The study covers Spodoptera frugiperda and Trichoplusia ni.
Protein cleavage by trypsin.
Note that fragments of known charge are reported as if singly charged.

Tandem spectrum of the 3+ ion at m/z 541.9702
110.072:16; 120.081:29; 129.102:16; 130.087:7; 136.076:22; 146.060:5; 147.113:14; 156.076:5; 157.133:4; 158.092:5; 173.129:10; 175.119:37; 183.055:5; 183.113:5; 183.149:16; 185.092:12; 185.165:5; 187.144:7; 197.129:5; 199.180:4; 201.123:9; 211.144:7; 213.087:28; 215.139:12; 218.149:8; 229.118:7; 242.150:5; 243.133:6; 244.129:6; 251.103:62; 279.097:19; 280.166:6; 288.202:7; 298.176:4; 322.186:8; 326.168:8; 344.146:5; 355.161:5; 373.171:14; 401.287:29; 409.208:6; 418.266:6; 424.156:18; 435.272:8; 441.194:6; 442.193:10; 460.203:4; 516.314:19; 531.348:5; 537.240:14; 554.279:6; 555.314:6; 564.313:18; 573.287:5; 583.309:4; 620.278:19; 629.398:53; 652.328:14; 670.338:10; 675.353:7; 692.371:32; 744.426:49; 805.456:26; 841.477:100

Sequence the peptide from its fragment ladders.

Neutral precursor mass: 1622.889 Da, from m/z 541.9702 at charge 3+.

y ladder, read from the C-terminal end, beginning with water plus a proton (19.018):
y1 175.119: +156.101 = R
y2 288.202: +113.083 = L/I
y3 401.287: +113.085 = L/I
y4 516.314: +115.027 = D
y5 629.398: +113.084 = L/I
y6 744.426: +115.028 = D
y7 841.477: +97.051 = P
End of the y ladder to MH+: 782.42 = an unresolved gap

The b series goes from the N-terminus, and its starting value is a proton (1.007):
b2 244.129: +243.122 = maybe D + K, or R + S; order not shown
b3 373.171: +129.042 = E
b5 583.309: +210.138 = maybe L/I + P; order not shown
b6 670.338: +87.029 = S

The complement of y 841.477 lies 113.09 from b 670.338: L/I

Putting the steps together: [gap 243.122]E[gap 210.138]SLPDLDLLR. This is not a full sequence. Any L could be I.

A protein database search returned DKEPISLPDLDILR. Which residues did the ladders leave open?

Gap 243.122 -> DK (243.122)
Gap 210.138 -> PI (210.137)
Total: 1622.888 Da calculated, 1622.889 Da from the precursor.

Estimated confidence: almost certain
Annotated peaks:
- y1, 175.119
- y2, 288.202
- y3, 401.287
- y4, 516.314
- y5, 629.398
- y6, 744.426
- y7, 841.477
- b2, 244.129
- b3, 373.171
- b5, 583.309
- b6, 670.338
- y1-NH3, 158.092
- b3-H2O, 355.161
- b6-H2O, 652.328
- a5, 555.314
- internal PIS-H2O, 280.166
- internal PIS, 298.176
- internal LPD, 326.168
- internal DLD, 344.146
- internal PDLDI, 554.279